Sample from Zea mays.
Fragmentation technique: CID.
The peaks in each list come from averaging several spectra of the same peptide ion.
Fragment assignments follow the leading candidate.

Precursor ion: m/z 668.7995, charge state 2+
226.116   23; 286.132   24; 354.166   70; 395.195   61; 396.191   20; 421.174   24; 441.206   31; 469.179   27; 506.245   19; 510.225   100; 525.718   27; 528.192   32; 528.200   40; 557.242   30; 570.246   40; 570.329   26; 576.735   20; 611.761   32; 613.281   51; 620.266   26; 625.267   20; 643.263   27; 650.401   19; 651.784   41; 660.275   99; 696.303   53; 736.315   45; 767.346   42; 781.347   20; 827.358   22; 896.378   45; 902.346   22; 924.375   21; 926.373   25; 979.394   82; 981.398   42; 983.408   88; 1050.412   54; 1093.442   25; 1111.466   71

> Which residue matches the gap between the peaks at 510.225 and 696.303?
gap=186.078; residue=tryptophan (W); residue mass=186.079

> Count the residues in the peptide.
It has 11 residues.

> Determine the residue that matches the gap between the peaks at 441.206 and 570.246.
It works out to 129.040, which fits glutamate (E) (residue mass 129.043).

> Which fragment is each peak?
mz,ion
226.12,b(2)
395.20,y(3)
396.19,y(3) isotope
441.21,b(4)
510.23,y(4)
570.25,b(5)
620.27,y(10) 2+
660.28,p-NH3 2+
696.30,y(5)
767.35,y(6)
827.36,b(7)
896.38,y(7)
924.38,b(8)-H2O
981.40,b(9)-H2O
983.41,y(8)
1111.47,y(9)

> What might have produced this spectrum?
1. PQQSEAWN[+0.9840]GYR [near certain]

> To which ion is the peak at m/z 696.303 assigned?
Peak at m/z 696.303, assigned y(5): the last 5 residues (WNGYR), charge 1+.

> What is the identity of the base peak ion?
m/z: 510.225 | Ion: y(4) | Description: the last 4 residues (NGYR), charge 1+